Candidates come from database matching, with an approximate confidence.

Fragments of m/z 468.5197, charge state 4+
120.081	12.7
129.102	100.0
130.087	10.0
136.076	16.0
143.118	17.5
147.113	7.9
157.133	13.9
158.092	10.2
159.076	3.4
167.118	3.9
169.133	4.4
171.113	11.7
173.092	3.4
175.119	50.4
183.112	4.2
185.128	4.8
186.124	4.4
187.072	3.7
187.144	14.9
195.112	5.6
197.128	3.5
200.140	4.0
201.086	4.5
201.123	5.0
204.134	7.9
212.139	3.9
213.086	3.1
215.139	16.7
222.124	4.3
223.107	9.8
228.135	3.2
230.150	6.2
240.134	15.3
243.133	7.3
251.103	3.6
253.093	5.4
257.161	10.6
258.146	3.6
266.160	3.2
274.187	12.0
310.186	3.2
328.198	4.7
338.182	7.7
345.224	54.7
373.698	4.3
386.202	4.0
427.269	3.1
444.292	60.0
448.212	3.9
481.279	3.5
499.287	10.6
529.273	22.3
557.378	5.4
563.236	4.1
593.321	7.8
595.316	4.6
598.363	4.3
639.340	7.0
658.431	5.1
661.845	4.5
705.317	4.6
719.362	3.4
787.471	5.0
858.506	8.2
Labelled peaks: y1+ = 175.119, y2+ = 274.187, y3+ = 345.224, y4+ = 444.292, y5+ = 557.378, y6+ = 658.431, y7+ = 787.471, y8+ = 858.506, b2+ = 243.133, b4+ = 499.287, b5+ = 598.363, b6++ = 328.198, y1-NH3+ = 158.092, y2-NH3+ = 257.161, y4-NH3+ = 427.269, b4-H2O+ = 481.279, a2+ = 215.139, int. EKQ = 386.202
Candidate sequences:
- LEKQVGETKAETIVAVR (prob. 99%)
PTMs: none
Backbone bonds with an ion: 12 of 16

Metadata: Enzyme used for proteolysis: trypsin. Which instrument and fragmentation? Q Exactive and HCD.